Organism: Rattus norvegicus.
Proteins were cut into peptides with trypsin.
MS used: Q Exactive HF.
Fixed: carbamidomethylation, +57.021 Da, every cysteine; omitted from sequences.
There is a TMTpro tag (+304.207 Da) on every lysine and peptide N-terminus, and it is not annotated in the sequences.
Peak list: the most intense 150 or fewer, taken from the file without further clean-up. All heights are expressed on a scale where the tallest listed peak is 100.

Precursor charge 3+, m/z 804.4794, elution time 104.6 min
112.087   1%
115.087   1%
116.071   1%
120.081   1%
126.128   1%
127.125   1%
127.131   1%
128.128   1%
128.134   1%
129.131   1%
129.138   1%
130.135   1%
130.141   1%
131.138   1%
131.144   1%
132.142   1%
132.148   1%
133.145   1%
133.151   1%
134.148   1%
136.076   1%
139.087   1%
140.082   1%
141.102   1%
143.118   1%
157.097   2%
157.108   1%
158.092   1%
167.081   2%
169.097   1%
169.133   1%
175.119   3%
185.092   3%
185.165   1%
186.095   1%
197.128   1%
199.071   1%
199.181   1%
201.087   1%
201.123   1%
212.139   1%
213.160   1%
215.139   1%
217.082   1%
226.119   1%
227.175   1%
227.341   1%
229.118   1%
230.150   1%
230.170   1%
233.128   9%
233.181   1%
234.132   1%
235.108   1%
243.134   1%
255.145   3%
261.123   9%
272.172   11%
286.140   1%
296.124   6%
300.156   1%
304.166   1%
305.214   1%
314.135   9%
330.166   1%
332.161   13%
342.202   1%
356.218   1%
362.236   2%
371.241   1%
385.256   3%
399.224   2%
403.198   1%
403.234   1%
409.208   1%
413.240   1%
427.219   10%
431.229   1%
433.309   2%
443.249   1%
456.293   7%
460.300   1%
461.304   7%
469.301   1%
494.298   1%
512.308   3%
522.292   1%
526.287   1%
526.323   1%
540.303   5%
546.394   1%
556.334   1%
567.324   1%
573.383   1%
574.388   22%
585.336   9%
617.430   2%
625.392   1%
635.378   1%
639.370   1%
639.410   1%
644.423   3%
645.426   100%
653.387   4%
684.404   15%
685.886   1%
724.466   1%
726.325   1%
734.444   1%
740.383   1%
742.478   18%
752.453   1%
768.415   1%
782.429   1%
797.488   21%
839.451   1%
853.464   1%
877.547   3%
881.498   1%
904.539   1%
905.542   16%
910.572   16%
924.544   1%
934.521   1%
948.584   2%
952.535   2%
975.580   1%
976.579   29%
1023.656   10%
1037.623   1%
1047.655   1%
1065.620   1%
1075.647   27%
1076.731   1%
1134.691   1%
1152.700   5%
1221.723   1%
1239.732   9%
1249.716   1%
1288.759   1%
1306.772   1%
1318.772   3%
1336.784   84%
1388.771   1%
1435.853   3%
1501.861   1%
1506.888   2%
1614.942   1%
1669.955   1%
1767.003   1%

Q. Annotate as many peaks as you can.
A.
m/z 175.12: y1 +R
m/z 272.17: y2 +P
m/z 385.26: y3 +I
m/z 456.29: y4 +A
m/z 585.34: y5 +E
m/z 684.40: y6 +V
m/z 797.49: y7 +L
m/z 910.57: y8 +L
m/z 1023.66: y9 +L
m/z 1152.70: y10 +E
m/z 1239.73: y11 +S
m/z 1336.78: y12 +P
m/z 1435.85: y13 +V
m/z 1506.89: y14 +A
m/z 1669.96: y15 +Y
m/z 1767.00: y16 +P
m/z 362.24: b1 +G
m/z 461.30: b2 +V
m/z 574.39: b3 +L
m/z 645.43: b4 +A
m/z 742.48: b5 +P
m/z 905.54: b6 +Y
m/z 976.58: b7 +A
m/z 1075.65: b8 +V
m/z 1388.77: b11 +PSE
m/z 1501.86: b12 +L
m/z 1614.94: b13 +L
m/z 157.11: y1-H2O
m/z 158.09: y1-NH3
m/z 255.15: y2-NH3
m/z 567.32: y5-H2O
m/z 1134.69: y10-H2O
m/z 1221.72: y11-H2O
m/z 1318.77: y12-H2O
m/z 724.47: b5-H2O
m/z 433.31: a2
m/z 546.39: a3
m/z 617.43: a4
m/z 877.55: a6
m/z 948.58: a7
m/z 1047.66: a8
m/z 141.10: internal AP-CO
m/z 157.10: internal PS-CO
m/z 167.08: internal PS-H2O
m/z 169.10: internal AP
m/z 169.13: internal VP-CO
m/z 185.09: internal PS
m/z 185.17: internal VL-CO
m/z 197.13: internal VP
m/z 199.07: internal SE-H2O
m/z 199.18: internal LL-CO
m/z 201.09: internal EA
m/z 201.12: internal VE-CO
m/z 213.16: internal VL
m/z 215.14: internal EL-CO
m/z 217.08: internal SE
m/z 227.18: internal LL
m/z 229.12: internal VE
m/z 233.13: internal PY-CO
m/z 235.11: internal YA
m/z 243.13: internal EL
m/z 261.12: internal PY
m/z 296.12: internal PSE-H2O
m/z 300.16: internal VEA
m/z 314.14: internal PSE
m/z 330.17: internal SEL
m/z 332.16: internal APY
m/z 342.20: internal LVE
m/z 356.22: internal ELL
m/z 403.20: internal APYA
m/z 413.24: internal LVEA
m/z 427.22: internal PSEL
m/z 431.23: internal PYAV
m/z 443.25: internal SELL
m/z 469.30: internal ELLL
m/z 540.30: internal PSELL
m/z 653.39: internal PSELLL
m/z 112.09: imm R-NH3
m/z 136.08: imm Y
m/z 305.21: tag ion
m/z 126.13: tag reporter
m/z 127.13: tag reporter
m/z 127.13: tag reporter
m/z 128.13: tag reporter
m/z 128.13: tag reporter
m/z 129.13: tag reporter
m/z 129.14: tag reporter
m/z 130.14: tag reporter
m/z 130.14: tag reporter
m/z 131.14: tag reporter
m/z 131.14: tag reporter
m/z 132.14: tag reporter
m/z 132.15: tag reporter
m/z 133.15: tag reporter
m/z 133.15: tag reporter
m/z 134.15: tag reporter
m/z 186.10: internal PS M+1
m/z 234.13: internal PY-CO M+1

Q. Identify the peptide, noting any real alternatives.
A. GVLAPYAVPSELLLVEAIPR
Estimated confidence: confident
Could also be: none